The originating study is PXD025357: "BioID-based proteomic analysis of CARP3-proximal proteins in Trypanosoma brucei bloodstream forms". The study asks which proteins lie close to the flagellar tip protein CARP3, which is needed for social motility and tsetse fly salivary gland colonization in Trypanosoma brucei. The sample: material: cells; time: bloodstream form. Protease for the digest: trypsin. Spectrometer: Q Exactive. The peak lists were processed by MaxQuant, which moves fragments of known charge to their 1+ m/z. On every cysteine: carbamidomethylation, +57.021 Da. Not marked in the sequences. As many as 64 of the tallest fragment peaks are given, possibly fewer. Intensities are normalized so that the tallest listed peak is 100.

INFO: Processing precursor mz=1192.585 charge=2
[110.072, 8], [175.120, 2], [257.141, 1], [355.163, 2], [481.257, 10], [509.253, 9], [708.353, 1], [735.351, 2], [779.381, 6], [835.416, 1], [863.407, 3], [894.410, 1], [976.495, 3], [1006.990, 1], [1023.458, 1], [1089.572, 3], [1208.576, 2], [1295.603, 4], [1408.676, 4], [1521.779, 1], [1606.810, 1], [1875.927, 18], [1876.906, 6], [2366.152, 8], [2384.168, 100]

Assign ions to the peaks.
175.12 is y1, 708.35 is y6, 779.38 is y7, 894.41 is y8, 1023.46 is y9, 1208.58 is y11, 1295.60 is y12, 1408.68 is y13, 1521.78 is y14, 1875.93 is y17, 1006.99 is y18++, 509.25 is b4, 735.35 is b6, 863.41 is b7, 976.50 is b8, 1089.57 is b9, 355.16 is b3-NH3, 481.26 is a4, 835.42 is a7, 2384.17 is prec, 110.07 is imm. H

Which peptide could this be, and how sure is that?
[Gln->pyro-Glu]-QLFHPEQLISGKEDAANNYAR, probability 0.99

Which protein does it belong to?
Tubulin alpha chain (TB927.1.2340, Q4GYY5), residues 85 to 105.

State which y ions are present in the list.
y1, y6, y7, y8, y9, y11, y12, y13, y14, y17 and y18.

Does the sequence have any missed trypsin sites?
Yes; the enzyme missed 1, after K12.